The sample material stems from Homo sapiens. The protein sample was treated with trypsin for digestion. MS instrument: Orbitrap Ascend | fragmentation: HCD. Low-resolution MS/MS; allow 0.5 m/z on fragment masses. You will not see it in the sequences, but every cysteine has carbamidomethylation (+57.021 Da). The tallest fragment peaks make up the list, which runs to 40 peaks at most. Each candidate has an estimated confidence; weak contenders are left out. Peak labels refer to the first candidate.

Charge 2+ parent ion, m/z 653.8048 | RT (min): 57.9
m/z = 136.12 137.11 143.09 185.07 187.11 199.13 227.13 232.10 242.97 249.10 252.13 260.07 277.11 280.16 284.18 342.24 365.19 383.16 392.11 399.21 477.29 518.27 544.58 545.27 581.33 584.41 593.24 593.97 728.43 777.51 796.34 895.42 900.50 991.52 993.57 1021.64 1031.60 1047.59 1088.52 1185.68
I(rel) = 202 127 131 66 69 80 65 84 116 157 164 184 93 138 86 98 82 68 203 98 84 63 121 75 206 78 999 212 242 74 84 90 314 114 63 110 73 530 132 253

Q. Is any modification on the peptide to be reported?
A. Yes. On the peptide: a heavy SILAC label on K11.

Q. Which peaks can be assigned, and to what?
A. 232.10 [a2]; 252.13 [y2]; 260.07 [b2]; 365.19 [y3-H2O]; 383.16 [y3]; 581.33 [y5]; 728.43 [y6]; 900.50 [y8]; 1047.59 [y9]

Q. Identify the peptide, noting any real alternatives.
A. VCFGDFPTMPK(+8.01)
Estimated confidence: 0.99
Other candidates: none

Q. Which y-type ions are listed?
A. y2, y3, y5, y6, y8 and y9.

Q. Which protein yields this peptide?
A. Zinc phosphodiesterase ELAC protein 2 (ELAC2, Q9BQ52), residues 752 to 762.

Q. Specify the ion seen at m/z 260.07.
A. m/z 260.07 is assigned as b2, that is, the first 2 residues (VC), charge 1+.